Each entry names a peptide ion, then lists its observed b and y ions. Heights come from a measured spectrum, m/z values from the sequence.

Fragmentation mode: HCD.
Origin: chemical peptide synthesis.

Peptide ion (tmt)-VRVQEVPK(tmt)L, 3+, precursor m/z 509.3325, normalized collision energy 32
132.102 2 y1
243.174 5 b2²⁺
293.710 19 y3²⁺
343.244 2 y4²⁺
356.737 4 b4²⁺
407.765 5 y5²⁺
421.258 48 b5²⁺
470.793 32 b6²⁺
471.795 2 y6²⁺
489.360 9 y2
519.319 3 b7²⁺
584.408 4 b3
586.413 100 y3
599.379 3 y8²⁺
712.467 2 b4
814.524 4 y5
841.509 6 b5
940.578 12 b6

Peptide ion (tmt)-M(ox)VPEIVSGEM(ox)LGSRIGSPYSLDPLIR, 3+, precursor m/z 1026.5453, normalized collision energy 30
175.119 8 y1
377.206 8 b1
476.274 11 b2
498.340 100 y4
914.522 3 b6
1217.652 3 y11
1290.648 47 b22²⁺
1301.681 13 y24²⁺
1351.215 3 y25²⁺

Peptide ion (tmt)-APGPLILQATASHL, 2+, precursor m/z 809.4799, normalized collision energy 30
269.161 86 y2
301.207 100 b1
356.193 45 y3
398.260 2 b2
427.230 17 y4
455.282 8 b3
528.278 18 y5
582.343 3 y11²⁺
599.315 17 y6
659.380 14 y13²⁺
665.418 24 b5
727.373 9 y7
743.933 26 b13²⁺
778.502 51 b6
840.457 15 y8
891.586 34 b7
953.541 5 y9
1019.645 22 b8
1090.682 19 b9
1191.730 19 b10
1220.700 2 y12
1262.767 27 b11
1317.753 44 y13
1349.799 41 b12